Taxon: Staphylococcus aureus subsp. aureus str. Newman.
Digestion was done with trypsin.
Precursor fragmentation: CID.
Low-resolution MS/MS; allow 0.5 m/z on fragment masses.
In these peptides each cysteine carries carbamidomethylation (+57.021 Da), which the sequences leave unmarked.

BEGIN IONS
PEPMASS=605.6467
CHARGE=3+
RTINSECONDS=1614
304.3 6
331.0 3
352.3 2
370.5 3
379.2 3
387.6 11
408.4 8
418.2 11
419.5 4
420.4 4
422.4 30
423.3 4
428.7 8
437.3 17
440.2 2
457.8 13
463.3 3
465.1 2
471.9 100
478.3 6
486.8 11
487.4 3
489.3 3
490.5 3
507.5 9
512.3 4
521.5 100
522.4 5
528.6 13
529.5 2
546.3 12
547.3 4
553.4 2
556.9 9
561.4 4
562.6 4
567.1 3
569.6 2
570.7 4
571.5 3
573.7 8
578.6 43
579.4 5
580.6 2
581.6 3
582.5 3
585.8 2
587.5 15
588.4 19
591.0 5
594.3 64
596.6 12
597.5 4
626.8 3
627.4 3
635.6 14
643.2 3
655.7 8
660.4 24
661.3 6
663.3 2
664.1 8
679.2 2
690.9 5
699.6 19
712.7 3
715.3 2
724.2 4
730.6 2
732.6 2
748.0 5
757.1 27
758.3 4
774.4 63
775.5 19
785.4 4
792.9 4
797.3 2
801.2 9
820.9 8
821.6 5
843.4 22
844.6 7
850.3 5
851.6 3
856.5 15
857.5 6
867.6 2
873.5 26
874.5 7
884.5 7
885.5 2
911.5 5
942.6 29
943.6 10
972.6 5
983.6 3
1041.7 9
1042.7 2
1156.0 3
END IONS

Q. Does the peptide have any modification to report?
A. No, nothing to report.

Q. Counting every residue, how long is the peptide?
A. Residues: 16.

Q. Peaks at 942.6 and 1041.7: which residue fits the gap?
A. Delta = 99.1; match: valine (V) (residue mass 99.1).

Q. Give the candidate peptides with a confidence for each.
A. ITHHPSGIVVNNQNER
Match confidence: firm, 99%

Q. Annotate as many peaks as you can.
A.
- y_2, 304.3
- b_3, 352.3
- y_3, 418.2
- b_8^2, 422.4
- y_7^2, 437.3
- b_9^2, 471.9
- y_8^2, 486.8
- b_4, 489.3
- b_10^2, 521.5
- y_4, 546.3
- y_4 isotope, 547.3
- b_11^2, 578.6
- b_12^2, 635.6
- y_5, 660.4
- y_5 isotope, 661.3
- b_13^2, 699.6
- y_6, 774.4
- y_6 isotope, 775.5
- y_14^2, 801.2
- b_15^2, 820.9
- b_8, 843.4
- b_8 isotope, 844.6
- y_7-NH3, 856.5
- y_7-NH3 isotope, 857.5
- y_7, 873.5
- y_7 isotope, 874.5
- b_9, 942.6
- b_9 isotope, 943.6
- y_8, 972.6
- b_10, 1041.7
- b_10 isotope, 1042.7

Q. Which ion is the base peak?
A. You are looking at b_9^2 at m/z 471.9, which corresponds to the first 9 residues (ITHHPSGIV), charge 2+.

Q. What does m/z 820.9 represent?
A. Peak at m/z 820.9, assigned b_15^2: the first 15 residues (ITHHPSGIVVNNQNE), charge 2+.

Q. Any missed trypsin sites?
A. No.